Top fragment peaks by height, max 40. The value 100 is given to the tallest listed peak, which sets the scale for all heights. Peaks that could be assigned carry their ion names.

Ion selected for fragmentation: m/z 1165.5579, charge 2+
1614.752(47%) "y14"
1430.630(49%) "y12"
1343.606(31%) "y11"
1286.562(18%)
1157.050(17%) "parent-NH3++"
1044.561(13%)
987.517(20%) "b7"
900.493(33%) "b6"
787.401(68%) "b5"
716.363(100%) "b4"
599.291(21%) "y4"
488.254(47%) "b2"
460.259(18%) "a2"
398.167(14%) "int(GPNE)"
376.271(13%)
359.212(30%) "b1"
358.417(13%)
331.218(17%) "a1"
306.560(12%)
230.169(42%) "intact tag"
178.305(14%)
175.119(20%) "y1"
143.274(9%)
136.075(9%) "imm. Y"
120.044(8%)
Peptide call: [TMT6plex]-EELN[Deamidated]AISGPNEFAEFYNR
Assignment confidence: very strong
Mods: a TMT 6/10/11-plex tag on the N-terminus and deamidation on N4
Monoisotopic mass: 2329.1065 Da
Precursor error: -2.3 ppm
Explained intensity: 85%
Bonds covered: 8 of 17
Order not shown by the fragments: L3-N4, G8-E14, F15-N17

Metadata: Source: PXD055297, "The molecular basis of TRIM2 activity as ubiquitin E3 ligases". The study's record names Homo sapiens and Mus musculus. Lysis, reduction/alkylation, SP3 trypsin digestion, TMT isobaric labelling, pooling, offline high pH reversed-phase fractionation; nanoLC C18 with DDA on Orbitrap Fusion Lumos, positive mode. Conditions of this sample: method: TMT isobaric labelling, high pH reversed-phase fractionation, nanoLC-MS/MS DDA; fraction: fraction 7. The protein sample was treated with trypsin for digestion. Spectra were acquired by HCD fragmentation.